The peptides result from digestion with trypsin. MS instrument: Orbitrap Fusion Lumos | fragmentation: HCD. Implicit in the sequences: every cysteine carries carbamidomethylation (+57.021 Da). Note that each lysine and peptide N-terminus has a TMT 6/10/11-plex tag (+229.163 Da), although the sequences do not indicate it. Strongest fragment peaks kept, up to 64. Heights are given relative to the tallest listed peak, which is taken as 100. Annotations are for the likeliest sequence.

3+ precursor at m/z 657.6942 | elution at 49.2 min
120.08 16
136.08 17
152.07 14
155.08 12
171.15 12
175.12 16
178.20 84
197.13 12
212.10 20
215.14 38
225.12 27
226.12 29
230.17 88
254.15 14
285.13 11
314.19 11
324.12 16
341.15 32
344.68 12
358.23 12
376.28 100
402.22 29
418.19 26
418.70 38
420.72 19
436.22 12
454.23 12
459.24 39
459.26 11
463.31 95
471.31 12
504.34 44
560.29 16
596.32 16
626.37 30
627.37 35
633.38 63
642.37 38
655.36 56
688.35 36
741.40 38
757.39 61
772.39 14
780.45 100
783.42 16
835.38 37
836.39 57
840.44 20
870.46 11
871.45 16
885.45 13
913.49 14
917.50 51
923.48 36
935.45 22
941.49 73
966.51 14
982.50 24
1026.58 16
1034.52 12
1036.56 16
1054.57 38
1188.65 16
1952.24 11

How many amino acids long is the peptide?
14 amino acid residues.

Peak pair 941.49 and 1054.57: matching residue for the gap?
The gap is 113.08, which matches leucine or isoleucine (L/I), residue mass 113.08.

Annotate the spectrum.
y1 +K	376.28
y2 +Q	504.34
y3 +E	633.38
y4 +F	780.45
y5 +H	917.50
y5^2+	459.26
y8 +GTI	1188.65
b2 +GD	402.22
b3 +G	459.24
b5 +PV	655.36
b6 +Q	783.42
b7 +G	840.44
b8 +T	941.49
b9 +I	1054.57
b10^2+ +H	596.32
b8-H2O	923.48
b9-H2O	1036.56
a5	627.37
a8	913.49
a9	1026.58
internal-GPV	254.15
immonium F	120.08
tag ion	230.17

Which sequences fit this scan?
{"GDGPVQGTIHFEQK": "almost certain"}